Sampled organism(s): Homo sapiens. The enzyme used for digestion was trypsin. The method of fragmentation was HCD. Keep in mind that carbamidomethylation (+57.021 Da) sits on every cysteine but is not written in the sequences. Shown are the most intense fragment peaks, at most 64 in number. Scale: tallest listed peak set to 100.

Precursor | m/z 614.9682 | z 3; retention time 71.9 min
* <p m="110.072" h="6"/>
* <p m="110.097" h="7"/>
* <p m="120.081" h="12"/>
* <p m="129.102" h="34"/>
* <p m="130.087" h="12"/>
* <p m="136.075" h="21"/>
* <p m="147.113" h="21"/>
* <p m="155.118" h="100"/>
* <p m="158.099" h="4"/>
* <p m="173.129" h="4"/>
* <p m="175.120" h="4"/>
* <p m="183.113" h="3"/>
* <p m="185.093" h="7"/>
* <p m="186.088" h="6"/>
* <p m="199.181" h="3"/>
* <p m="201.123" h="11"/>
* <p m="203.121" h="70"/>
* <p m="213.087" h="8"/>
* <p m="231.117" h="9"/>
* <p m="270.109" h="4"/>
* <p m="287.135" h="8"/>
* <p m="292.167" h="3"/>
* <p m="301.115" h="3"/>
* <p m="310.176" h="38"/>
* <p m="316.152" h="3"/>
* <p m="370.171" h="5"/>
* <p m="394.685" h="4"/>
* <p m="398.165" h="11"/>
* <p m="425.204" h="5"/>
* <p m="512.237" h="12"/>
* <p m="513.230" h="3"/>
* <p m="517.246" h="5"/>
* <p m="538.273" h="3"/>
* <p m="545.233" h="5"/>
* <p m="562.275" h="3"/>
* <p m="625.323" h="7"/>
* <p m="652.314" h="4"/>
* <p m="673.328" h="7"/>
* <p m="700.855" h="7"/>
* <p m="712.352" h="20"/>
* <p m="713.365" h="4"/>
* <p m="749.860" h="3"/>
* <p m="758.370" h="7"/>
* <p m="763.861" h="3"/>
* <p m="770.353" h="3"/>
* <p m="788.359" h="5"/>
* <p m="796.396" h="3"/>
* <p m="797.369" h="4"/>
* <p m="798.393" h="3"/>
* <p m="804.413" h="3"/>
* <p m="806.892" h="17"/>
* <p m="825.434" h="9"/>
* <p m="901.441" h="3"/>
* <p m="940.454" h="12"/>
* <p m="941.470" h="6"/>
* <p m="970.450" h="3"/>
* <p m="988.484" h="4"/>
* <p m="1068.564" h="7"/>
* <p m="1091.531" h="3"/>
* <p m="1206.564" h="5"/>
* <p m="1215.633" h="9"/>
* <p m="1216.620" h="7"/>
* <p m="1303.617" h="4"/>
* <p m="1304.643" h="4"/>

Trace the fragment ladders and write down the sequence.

The precursor m/z of 614.9682 at charge 3+ translates to a neutral mass of 1841.883 Da.

The y series is read from the C-terminus and starts from water plus a proton (19.018):
y1 147.113: +128.095 = K
y2 310.176: +163.063 = Y
y3 425.204: +115.028 = D
y4 512.237: +87.033 = S
y5 625.323: +113.086 = L/I
y6 712.352: +87.029 = S
y7 825.434: +113.082 = L/I
y8 940.454: +115.020 = D
y9 1068.564: +128.110 = K
y10 1215.633: +147.069 = F
Beyond the last y ion, up to the whole peptide (MH+): 627.26 = a stretch of undetermined residues

Partial sequence: {627.26}FKDLSLSDYK. Each L may be isoleucine.

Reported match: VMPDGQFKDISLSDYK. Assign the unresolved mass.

627.26 = VMPDGQ (calculated 627.269)
Total: 1841.887 Da calculated, 1841.883 Da from the precursor.

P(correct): 0.99
Ions assigned:
  147.113 y_1
  310.176 y_2
  425.204 y_3
  512.237 y_4
  625.323 y_5
  712.352 y_6
  825.434 y_7
  940.454 y_8
  1068.564 y_9
  1215.633 y_10
  700.855 y_12²⁺
  758.370 y_13²⁺
  806.892 y_14²⁺
  231.117 b_2
  129.102 y_1-H2O
  130.087 y_1-NH3
  292.167 y_2-H2O
  749.860 y_13-NH3²⁺
  798.393 y_14-NH3²⁺
  203.121 a_2
  173.129 int IS-CO
  183.113 int IS-H2O
  185.093 int PD-CO
  186.088 int GQ
  201.123 int IS
  213.087 int PD
  270.109 int PDG
  301.115 int DGQ
  316.152 int DIS
  398.165 int PDGQ
  545.233 int PDGQF
  673.328 int PDGQFK
  120.081 imm. F
  136.075 imm. Y